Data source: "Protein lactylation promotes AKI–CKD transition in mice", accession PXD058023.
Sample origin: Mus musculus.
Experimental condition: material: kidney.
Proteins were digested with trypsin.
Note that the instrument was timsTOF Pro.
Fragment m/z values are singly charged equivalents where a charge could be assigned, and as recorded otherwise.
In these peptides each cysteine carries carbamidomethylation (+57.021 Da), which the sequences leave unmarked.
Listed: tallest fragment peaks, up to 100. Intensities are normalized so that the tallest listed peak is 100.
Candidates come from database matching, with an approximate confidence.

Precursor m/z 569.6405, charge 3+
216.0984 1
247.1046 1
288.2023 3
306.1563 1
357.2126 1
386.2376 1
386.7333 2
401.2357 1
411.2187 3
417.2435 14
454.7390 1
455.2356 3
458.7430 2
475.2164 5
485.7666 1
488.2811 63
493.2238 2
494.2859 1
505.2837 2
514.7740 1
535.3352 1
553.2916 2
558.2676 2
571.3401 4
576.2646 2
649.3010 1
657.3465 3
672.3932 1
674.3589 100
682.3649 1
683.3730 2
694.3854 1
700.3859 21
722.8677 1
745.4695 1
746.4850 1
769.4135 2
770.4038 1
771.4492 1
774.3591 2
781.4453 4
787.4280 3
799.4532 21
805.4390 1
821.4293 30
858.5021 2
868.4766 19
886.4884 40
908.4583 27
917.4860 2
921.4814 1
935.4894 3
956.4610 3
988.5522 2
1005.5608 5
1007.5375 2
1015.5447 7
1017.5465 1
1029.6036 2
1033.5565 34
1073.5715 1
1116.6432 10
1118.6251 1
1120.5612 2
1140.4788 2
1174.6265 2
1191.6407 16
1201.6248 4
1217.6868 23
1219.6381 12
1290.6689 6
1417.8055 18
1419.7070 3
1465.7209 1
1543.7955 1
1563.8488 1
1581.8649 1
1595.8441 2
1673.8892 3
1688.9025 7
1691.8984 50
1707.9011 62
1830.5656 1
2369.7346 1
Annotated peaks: {"y2": 288.2023, "b3": 357.2126, "y6(2+)": 411.2187, "y3": 417.2435, "y7(2+)": 454.7390, "y4": 488.2811, "b4": 571.3401, "a5": 672.3932, "y5": 674.3589, "b5-H2O": 682.3649, "b5": 700.3859, "b6-H2O": 781.4453, "b6": 799.4532, "y6": 821.4293, "b7-H2O": 868.4766, "b7": 886.4884, "y7": 908.4583, "a8": 1005.5608, "y8": 1007.5375, "b8-H2O": 1015.5447, "b8": 1033.5565, "a9": 1191.6407, "b9-H2O": 1201.6248, "b9": 1219.6381, "b10": 1290.6689, "b11": 1419.7070, "y11": 1465.7209}
Possible sequences:
- LKDK[hydroxyisobutyryl]EVSFWAELR (90%)
PTMs: hydroxyisobutyrylation on K4
Calculated monoisotopic mass: 1705.9039 Da
Matched intensity: 63%
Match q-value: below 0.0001
Organism: Mus musculus